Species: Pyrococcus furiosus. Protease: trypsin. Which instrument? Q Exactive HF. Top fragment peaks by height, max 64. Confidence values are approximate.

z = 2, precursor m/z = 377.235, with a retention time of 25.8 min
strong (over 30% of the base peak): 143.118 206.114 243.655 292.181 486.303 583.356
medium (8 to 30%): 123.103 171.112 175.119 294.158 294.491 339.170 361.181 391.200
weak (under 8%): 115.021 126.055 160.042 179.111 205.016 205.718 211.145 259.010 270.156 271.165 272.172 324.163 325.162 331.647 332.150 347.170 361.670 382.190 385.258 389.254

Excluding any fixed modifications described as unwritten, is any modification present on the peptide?
No modification to report.

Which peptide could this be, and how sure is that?
GLPPLTR 95%

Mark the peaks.
a2 (143.12), b2 (171.11), y1 (175.12), LP internal (211.15), y4^2 (243.66), y5^2 (292.18), y3 (389.25), y4 (486.30), y5 (583.36)

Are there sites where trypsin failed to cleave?
The peptide contains none.

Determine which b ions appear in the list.
b2.